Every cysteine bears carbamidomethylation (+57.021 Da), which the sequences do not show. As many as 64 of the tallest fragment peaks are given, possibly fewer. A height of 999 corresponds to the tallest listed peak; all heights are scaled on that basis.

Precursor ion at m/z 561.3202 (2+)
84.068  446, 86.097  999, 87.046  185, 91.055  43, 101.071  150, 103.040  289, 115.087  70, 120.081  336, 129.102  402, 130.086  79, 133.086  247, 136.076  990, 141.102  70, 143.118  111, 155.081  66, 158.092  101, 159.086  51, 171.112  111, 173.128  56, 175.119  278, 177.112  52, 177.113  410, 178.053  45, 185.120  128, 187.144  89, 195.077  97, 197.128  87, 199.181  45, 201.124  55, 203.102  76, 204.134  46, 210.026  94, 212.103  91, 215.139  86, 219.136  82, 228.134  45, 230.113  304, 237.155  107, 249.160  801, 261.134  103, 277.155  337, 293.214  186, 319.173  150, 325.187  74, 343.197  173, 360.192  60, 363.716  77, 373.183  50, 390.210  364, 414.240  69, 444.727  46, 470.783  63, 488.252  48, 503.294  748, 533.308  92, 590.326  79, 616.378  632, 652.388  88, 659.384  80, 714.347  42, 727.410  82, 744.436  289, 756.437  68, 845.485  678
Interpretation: YLTQIIASGR (0.99)
Mods: none
Calculated mass: 1120.6241 Da
Precursor error: +1.6 ppm
Bond coverage: 7 of 9
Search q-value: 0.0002
Precursor neutral mass: 1120.626 Da
Ions assigned:
84.068  446 ?, 86.097  999 immonium L/I, 87.046  185 ?, 91.055  43 ?, 101.071  150 immonium Q, 103.040  289 ?, 115.087  70 ?, 120.081  336 ?, 129.102  402 ?, 130.086  79 ?, 133.086  247 ?, 136.076  990 immonium Y, 141.102  70 ?, 143.118  111 ?, 155.081  66 ?, 158.092  101 y1-17, 159.086  51 ?, 171.112  111 ?, 173.128  56 ?, 175.119  278 y1, 177.112  52 ?, 177.113  410 ?, 178.053  45 ?, 185.120  128 ?, 187.144  89 LT-28 internal, 195.077  97 ?, 197.128  87 LT-18 internal, 199.181  45 ?, 201.124  55 ?, 203.102  76 ?, 204.134  46 ?, 210.026  94 ?, 212.103  91 TQ-18 internal, 215.139  86 LT internal, 219.136  82 ?, 228.134  45 ?, 230.113  304 TQ internal, 237.155  107 ?, 249.160  801 a2, 261.134  103 ?, 277.155  337 b2, 293.214  186 ?, 319.173  150 y3, 325.187  74 LTQ-18 internal, 343.197  173 LTQ internal, 360.192  60 b3-18, 363.716  77 y7-18^2, 373.183  50 y4-17, 390.210  364 y4, 414.240  69 y8-18^2, 444.727  46 ?, 470.783  63 y9-18^2, 488.252  48 b4-18, 503.294  748 y5, 533.308  92 ?, 590.326  79 ?, 616.378  632 y6, 652.388  88 ?, 659.384  80 ?, 714.347  42 ?, 727.410  82 y7-17, 744.436  289 y7, 756.437  68 ?, 845.485  678 y8

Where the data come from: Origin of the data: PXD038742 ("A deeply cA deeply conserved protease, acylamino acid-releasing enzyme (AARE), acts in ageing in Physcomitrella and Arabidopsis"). Experimental condition: organism: Physcomitrella patens. Digestion protease: trypsin. MS used: Q Exactive.